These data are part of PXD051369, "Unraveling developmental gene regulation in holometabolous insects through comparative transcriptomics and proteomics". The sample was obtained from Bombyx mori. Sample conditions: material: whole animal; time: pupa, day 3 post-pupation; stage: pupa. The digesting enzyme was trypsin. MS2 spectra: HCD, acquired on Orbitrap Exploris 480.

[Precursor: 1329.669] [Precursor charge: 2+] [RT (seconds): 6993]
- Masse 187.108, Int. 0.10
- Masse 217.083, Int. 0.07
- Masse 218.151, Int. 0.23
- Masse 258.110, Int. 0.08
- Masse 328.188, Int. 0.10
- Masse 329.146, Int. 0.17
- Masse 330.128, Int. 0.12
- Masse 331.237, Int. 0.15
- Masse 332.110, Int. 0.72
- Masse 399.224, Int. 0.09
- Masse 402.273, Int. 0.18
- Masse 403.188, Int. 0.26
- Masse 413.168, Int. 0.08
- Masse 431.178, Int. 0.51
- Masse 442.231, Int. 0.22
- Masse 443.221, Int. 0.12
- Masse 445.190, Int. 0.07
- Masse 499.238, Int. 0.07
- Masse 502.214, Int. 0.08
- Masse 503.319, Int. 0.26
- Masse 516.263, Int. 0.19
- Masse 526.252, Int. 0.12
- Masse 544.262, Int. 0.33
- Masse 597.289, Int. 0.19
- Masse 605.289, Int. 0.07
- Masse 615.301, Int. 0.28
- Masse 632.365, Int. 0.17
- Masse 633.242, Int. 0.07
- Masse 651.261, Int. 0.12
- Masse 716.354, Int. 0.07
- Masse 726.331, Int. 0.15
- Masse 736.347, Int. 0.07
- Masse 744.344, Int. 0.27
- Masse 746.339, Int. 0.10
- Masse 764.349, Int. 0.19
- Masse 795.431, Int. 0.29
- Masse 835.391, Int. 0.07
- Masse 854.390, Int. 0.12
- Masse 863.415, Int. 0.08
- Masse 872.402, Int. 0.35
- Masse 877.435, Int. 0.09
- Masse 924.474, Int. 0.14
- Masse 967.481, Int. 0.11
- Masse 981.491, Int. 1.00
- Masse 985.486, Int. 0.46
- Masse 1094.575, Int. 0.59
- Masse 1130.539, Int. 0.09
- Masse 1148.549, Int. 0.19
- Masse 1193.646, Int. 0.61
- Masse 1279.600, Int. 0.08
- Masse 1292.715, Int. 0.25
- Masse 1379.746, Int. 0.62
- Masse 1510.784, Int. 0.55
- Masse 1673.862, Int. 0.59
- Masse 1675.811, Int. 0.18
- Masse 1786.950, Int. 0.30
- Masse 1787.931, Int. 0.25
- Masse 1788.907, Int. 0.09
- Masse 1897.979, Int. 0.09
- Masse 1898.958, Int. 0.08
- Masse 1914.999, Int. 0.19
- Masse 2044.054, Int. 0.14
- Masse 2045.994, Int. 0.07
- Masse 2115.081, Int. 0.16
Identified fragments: 218.151 (y2 +AK), 331.237 (y3 +I), 402.273 (y4 +A), 503.319 (y5 +T), 632.365 (y6 +E), 795.431 (y7 +Y), 924.474 (y8 +E), 981.491 (y9 +G), 1094.575 (y10 +I), 1193.646 (y11 +V), 1292.715 (y12 +V), 1379.746 (y13 +S), 1510.784 (y14 +M), 1673.862 (y15 +Y), 1786.950 (y16 +L), 1914.999 (y17 +Q), 2044.054 (y18 +E), 2115.081 (y19 +A), 217.083 (b2 +TD), 332.110 (b3 +D), 431.178 (b4 +V), 544.262 (b5 +L), 615.301 (b6 +A), 744.344 (b7 +E), 872.402 (b8 +Q), 985.486 (b9 +L), 1148.549 (b10 +Y), 1279.600 (b11 +M), 1897.979 (y17-NH3), 413.168 (b4-H2O), 526.252 (b5-H2O), 597.289 (b6-H2O), 726.331 (b7-H2O), 854.390 (b8-H2O), 967.481 (b9-H2O), 1130.539 (b10-H2O), 716.354 (a7), 187.108 (int SV), 258.110 (int EQ), 328.188 (int DVL), 329.146 (int AEQ), 330.128 (int DDV), 399.224 (int DVLA), 442.231 (int LAEQ)
Peptide: TDDVLAEQLYMSVVIGEYETAIAK, secure
Mods: none; Monoisotopic mass: 2657.3146 Da; Cleavages seen: 21 of 23; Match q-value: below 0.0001; Measured neutral mass: 2657.323 Da